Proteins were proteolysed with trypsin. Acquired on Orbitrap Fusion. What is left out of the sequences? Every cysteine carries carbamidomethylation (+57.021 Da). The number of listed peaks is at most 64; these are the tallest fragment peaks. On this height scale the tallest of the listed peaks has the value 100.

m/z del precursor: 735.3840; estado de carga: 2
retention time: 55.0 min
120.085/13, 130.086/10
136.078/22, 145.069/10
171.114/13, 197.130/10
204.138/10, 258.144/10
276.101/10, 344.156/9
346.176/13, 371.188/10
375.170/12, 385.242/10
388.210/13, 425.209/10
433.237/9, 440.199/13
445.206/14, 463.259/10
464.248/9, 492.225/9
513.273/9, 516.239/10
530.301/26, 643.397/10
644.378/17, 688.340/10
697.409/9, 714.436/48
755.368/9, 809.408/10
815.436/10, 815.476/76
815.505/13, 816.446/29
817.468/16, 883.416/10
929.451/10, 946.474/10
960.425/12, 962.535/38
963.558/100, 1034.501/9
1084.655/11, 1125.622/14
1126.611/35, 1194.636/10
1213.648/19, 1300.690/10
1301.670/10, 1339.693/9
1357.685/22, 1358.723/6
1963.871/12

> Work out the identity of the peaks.
- imm(Y), 136.078
- b2, 171.114
- b3, 258.144
- y4-NH3, 513.273
- y4, 530.301
- y5, 643.397
- y6-NH3, 697.409
- y6, 714.436
- y7, 815.476
- y8, 962.535
- y9, 1125.622
- y10-H2O, 1194.636
- y12-NH3, 1339.693

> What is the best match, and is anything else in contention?
1. LGSSYFTAIQNLR [0.99]

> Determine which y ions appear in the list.
y4, y5, y6, y7, y8 and y9.

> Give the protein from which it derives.
Lactotransferrin (CK820_G0005229, A0A2J8PAE9, Pan troglodytes), residues 351 to 363 (shared; other genes: 1).

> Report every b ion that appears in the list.
b2 and b3.

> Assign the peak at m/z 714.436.
The peak at m/z 714.436 comes from y6, that is, the last 6 residues (AIQNLR), charge 1+.